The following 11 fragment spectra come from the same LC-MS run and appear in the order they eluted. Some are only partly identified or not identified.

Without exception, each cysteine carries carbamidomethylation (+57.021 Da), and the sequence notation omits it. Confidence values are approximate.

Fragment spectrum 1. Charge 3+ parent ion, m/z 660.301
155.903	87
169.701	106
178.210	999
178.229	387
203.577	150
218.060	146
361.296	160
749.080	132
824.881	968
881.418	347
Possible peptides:
  GCLGNSK[GG]TEDQRNEEK (45%)
  GCLGNSKTEDQRNEEK[GG] (15%)
These differ only in where the modification sits.
Peaks accounted for under the best match:
* 824.881 = y13²⁺
* 881.418 = y14²⁺
* 218.060 = b2

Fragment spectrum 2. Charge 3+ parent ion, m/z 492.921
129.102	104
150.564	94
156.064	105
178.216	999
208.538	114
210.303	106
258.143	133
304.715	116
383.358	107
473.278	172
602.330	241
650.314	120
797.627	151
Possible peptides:
  KM[Oxidation]EEVK[GG]EANIR (50%)
  K[GG]M[Oxidation]EEVKEANIR (10%)
These differ only in where the modification sits.
Peaks accounted for under the best match:
* 473.278 = y4
* 602.330 = y5

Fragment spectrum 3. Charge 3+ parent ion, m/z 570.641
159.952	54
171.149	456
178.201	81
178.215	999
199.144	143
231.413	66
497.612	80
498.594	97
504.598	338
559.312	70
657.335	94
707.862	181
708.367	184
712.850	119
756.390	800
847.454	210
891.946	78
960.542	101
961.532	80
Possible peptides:
  VVPTTDHIDTEK[GG]LK (85%)
Modifications: a diglycine remnant of ubiquitin on K12
Peaks accounted for:
* 847.454 = y6
* 960.542 = y7
* 657.335 = y10²⁺
* 707.862 = y11²⁺
* 756.390 = y12²⁺
* 504.598 = y12³⁺
* 199.144 = b2
* 171.149 = a2
* 708.367 = y11²⁺ isotope

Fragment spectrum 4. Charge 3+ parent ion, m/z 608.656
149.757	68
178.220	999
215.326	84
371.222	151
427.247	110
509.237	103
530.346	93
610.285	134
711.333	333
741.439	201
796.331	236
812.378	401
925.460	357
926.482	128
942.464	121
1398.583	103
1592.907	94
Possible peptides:
  QTVQSK[GG]ILTTGENYK (90%)
Modifications: a diglycine remnant of ubiquitin on K6
Peaks accounted for:
* 610.285 = y5
* 711.333 = y6
* 812.378 = y7
* 925.460 = y8

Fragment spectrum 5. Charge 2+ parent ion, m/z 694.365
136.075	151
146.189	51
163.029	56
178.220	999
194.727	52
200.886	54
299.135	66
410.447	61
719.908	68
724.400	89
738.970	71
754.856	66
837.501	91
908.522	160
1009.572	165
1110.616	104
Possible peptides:
  GGYTTALK[GG]SFTK (70%)
  GGYTTALKSFTK[GG] (15%)
These differ only in where the modification sits.
Peaks accounted for under the best match:
* 724.400 = y5
* 908.522 = y7
* 1009.572 = y8
* 1110.616 = y9
* 136.075 = imm(Y)

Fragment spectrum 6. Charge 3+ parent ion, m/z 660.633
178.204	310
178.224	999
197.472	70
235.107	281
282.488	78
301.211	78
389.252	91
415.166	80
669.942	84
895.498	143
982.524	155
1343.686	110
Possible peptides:
  DFCSQSCLSTYELK[GG]K (55%)
Peaks accounted for:
* 389.252 = y2
* 895.498 = y6
* 982.524 = y7
* 235.107 = a2

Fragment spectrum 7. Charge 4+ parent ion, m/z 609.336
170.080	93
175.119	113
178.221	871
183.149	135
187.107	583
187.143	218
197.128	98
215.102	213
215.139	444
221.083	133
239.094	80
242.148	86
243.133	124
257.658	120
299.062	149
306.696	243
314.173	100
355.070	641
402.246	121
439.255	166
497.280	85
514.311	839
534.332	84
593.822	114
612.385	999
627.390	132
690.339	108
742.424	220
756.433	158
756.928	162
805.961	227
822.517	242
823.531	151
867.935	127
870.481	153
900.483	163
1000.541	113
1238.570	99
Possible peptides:
  EILTLLQGVHQGAGFQDIPK[GG]R (90%)
Modifications: a diglycine remnant of ubiquitin on K20
Peaks accounted for:
* 175.119 = y1
* 514.311 = y3
* 257.658 = y3²⁺
* 627.390 = y4
* 742.424 = y5
* 870.481 = y6
* 243.133 = b2
* 497.280 = y3-NH3
* 867.935 = y15-NH3²⁺
* 439.255 = b4-H2O
* 1000.541 = b19-H2O²⁺
* 215.139 = a2

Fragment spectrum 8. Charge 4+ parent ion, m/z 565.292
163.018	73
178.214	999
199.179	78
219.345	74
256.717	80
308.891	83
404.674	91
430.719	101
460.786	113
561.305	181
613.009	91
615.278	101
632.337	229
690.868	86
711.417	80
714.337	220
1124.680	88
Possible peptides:
  DRDDIVK[GG]TVIEPMASEGLR (90%)
Modifications: a diglycine remnant of ubiquitin on K7
Peaks accounted for:
* 561.305 = y5
* 632.337 = y6
* 430.719 = y8²⁺
* 615.278 = b5
* 714.337 = b6
* 690.868 = b11-H2O²⁺

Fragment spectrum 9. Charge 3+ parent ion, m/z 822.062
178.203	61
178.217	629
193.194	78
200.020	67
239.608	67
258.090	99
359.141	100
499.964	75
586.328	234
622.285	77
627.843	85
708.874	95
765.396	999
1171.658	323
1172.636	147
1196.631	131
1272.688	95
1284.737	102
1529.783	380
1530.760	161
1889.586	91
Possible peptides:
  GDLNDCFIPCTPK[GG]GCLELIK (45%)
  GDLNDCFIPCTPKGCLELIK[GG] (10%)
These differ only in where the modification sits.
Peaks accounted for under the best match:
* 1171.658 = y9
* 586.328 = y9²⁺
* 1272.688 = y10
* 1529.783 = y12
* 765.396 = y12²⁺
* 627.843 = y10-H2O²⁺
* 258.090 = int(PC)
* 359.141 = int(PCT)

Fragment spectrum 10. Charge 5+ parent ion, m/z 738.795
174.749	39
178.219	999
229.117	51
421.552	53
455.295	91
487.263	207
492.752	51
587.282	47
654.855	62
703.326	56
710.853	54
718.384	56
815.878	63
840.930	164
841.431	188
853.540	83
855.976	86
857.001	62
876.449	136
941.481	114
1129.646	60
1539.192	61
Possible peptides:
  VLK[GG]VLSVCSSNKPAIVEAGGMQALGLHLTDPSQR (55%)
Peaks accounted for:
* 487.263 = y4
* 703.326 = y6
* 718.384 = y13²⁺
* 840.930 = y16²⁺
* 876.449 = y17²⁺
* 455.295 = b3
* 853.540 = b7
* 855.976 = b15²⁺
* 841.431 = y16²⁺ isotope

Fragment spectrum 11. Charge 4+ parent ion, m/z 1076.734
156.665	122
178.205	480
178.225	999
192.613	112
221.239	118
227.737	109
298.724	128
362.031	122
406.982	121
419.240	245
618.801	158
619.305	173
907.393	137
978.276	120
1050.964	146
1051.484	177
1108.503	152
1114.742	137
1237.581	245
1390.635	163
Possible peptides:
  GADPFKGDPFQNDPFAEQQTTSTDPFGGDPFK[GG]ESDPFR (40%)
  GADPFK[GG]GDPFQNDPFAEQQTTSTDPFGGDPFKESDPFR (20%)
These differ only in where the modification sits.
Peaks accounted for under the best match:
* 419.240 = y3
* 618.801 = y9²⁺
* 1390.635 = y11-H2O
* 619.305 = y9²⁺ isotope

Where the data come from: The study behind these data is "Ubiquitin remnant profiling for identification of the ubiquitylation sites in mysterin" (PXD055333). The sample originates from Homo sapiens. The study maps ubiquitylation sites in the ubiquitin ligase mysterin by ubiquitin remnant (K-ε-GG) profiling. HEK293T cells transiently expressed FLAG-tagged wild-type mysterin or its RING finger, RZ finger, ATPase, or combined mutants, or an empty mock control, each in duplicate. The sample: strain: HEK293T; material: cells; genotype: mysterin RING finger and ATPase mutant (H4014N/K2426A/K2775A) overexpression; extract: K-ε-GG ubiquitin remnant peptide enrichment. The sample was digested using trypsin. Data were collected with HCD fragmentation on Orbitrap Fusion Lumos.